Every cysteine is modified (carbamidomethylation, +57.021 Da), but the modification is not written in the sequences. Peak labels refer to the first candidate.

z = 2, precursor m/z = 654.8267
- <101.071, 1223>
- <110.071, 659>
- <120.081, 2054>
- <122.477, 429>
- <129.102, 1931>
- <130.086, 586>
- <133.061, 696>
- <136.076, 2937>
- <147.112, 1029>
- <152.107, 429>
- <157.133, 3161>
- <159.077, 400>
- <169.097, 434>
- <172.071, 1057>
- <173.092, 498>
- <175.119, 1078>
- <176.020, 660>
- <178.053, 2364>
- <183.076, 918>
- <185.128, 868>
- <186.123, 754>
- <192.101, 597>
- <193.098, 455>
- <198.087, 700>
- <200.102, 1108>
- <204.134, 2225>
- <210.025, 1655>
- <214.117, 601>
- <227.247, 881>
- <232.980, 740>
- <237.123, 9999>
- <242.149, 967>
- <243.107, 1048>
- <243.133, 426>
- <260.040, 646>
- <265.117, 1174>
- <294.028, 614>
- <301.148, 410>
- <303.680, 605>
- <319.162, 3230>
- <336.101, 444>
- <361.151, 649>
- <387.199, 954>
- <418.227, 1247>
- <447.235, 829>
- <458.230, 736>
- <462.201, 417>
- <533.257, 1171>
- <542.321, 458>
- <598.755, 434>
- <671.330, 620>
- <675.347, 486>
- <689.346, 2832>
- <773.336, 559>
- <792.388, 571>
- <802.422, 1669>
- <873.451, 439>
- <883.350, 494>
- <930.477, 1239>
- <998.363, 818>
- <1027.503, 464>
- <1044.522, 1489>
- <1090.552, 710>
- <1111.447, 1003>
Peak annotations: 147.112: y1 +K, 204.134: y2 +G, 319.162: y3 +N[+0.9840], 418.227: y4 +V, 533.257: y5 +D, 689.346: y7 +GV, 802.422: y8 +L, 873.451: y9 +A, 930.477: y10 +G, 1044.522: y11 +N, 265.117: b2 +TY, 129.102: y1-H2O, 130.086: y1-NH3, 186.123: y2-H2O, 301.148: y3-H2O, 671.330: y7-H2O, 1027.503: y11-NH3, 361.151: b3-H2O, 237.123: a2, 157.133: internal AL-CO, 172.071: internal NG, 185.128: internal AL, 242.149: internal GAL, 243.107: internal NGA, 136.076: Y immonium
Suggested sequence: TYNGALGVDVN[+0.9840]GK
Estimated probability: 0.99
Formula: C56H89N15O21
Precursor mass error: +2.4 ppm
Bond coverage: 10 of 12
Order taken from the database: T1-Y2, G7-V8

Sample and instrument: Digestion enzyme: trypsin. The mass spectrometer was Q Exactive.